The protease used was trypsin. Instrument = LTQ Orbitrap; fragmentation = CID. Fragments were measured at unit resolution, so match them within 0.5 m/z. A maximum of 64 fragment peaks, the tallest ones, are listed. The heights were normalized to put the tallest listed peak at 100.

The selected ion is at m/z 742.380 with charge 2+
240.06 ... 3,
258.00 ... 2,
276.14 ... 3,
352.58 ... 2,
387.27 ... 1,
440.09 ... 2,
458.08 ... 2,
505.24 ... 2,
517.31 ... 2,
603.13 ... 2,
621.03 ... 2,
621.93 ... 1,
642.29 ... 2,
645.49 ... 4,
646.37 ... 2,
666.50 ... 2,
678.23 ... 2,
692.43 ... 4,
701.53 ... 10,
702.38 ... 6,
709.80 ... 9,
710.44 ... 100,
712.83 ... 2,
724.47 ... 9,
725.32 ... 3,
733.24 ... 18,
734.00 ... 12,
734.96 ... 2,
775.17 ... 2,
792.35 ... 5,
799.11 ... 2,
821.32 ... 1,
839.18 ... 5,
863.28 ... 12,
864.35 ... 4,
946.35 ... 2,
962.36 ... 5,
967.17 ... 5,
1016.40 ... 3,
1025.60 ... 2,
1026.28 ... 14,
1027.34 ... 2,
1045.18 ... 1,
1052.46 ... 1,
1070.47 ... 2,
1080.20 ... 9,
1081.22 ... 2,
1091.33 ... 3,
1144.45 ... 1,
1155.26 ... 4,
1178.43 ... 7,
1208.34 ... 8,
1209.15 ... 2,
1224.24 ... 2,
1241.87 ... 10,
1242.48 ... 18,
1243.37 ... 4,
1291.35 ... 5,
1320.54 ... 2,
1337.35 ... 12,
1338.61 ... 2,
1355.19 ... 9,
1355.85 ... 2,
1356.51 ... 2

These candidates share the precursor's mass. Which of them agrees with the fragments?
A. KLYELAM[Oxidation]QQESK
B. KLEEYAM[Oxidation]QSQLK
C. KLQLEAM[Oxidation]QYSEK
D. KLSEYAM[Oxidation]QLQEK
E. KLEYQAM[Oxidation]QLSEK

KLSEYAM[Oxidation]QLQEK, listed as D. Count the b and y ions that match: 5 for A, 10 for B, 7 for C, 19 for D and 9 for E.

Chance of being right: 99%
Peak assignments:
- 258.00: y2-H2O
- 276.14: y2
- 517.31: y4
- 603.13: b5-H2O
- 621.03: b5
- 733.24: precursor-H2O^2
- 775.17: y6-NH3
- 792.35: y6
- 839.18: b7
- 863.28: y7
- 864.35: y7 13C
- 967.17: b8
- 1026.28: y8
- 1027.34: y8 13C
- 1080.20: b9
- 1081.22: b9 13C
- 1155.26: y9
- 1208.34: b10
- 1209.15: b10 13C
- 1224.24: y10-H2O
- 1242.48: y10
- 1243.37: y10 13C
- 1337.35: b11
- 1355.19: y11